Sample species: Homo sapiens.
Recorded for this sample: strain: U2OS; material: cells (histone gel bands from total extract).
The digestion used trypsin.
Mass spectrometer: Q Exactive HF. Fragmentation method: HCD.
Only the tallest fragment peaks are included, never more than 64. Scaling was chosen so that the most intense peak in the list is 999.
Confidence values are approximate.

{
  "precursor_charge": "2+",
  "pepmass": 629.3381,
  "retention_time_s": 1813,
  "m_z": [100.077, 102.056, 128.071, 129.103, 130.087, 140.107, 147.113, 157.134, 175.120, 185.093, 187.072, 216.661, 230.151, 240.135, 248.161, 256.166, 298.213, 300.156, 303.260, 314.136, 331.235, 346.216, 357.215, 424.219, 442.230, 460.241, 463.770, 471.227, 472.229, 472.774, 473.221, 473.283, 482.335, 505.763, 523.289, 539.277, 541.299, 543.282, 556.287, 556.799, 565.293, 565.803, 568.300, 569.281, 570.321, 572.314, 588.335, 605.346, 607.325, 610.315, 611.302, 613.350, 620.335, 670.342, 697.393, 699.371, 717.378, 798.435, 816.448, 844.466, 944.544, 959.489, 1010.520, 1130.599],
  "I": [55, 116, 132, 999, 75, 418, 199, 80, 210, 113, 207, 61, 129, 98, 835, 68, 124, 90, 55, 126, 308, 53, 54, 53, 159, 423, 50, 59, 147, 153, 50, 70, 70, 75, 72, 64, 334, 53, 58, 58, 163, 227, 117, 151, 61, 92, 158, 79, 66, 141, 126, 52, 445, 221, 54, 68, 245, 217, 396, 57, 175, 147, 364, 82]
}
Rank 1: unassigned